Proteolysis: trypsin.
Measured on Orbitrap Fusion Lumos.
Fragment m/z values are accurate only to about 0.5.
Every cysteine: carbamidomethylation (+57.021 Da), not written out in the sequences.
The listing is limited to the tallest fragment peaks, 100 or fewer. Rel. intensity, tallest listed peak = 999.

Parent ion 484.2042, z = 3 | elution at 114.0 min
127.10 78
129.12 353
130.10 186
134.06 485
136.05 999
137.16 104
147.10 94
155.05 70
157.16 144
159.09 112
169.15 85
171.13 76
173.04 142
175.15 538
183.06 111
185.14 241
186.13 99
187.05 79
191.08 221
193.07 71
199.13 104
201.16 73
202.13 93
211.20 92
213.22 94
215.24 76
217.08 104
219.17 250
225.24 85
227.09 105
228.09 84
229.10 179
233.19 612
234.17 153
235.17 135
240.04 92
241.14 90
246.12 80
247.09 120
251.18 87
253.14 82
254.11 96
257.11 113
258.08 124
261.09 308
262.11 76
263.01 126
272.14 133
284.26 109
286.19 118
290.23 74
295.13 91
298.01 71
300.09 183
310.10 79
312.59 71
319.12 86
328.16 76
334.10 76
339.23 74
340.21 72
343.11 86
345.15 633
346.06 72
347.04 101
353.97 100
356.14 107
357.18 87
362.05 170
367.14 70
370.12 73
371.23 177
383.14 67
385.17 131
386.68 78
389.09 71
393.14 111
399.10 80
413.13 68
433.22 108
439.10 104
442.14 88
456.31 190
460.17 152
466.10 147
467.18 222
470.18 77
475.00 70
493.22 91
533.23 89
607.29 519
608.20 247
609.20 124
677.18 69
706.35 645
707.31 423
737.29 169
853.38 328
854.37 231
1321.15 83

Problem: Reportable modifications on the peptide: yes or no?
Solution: No, none.

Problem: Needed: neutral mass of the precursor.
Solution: Taking the proton mass 1.00728 off the m/z and then multiplying by 3 gives 1449.591 Da.

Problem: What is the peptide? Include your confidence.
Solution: ESQFYGSMDGAMK
P(correct): 95%
Other contenders: none close

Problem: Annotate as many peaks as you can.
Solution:
129.12: y1-H2O
136.05: Imm-Y
147.10: y1
175.15: y3 2+
199.13: b2-H2O
217.08: b2
261.09: y5 2+ or y2-NH3
345.15: b3
370.12: y7 2+
389.09: y4-NH3

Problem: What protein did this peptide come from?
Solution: EscV (escV, A0A9Q7EAU5), residues 181 to 193.

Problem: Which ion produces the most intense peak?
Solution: Ion: Imm-Y. m/z: 136.05. Corresponds to the immonium ion of tyrosine.

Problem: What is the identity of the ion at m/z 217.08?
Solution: Ion b2 is the peak at m/z 217.08: the first 2 residues (ES), charge 1+.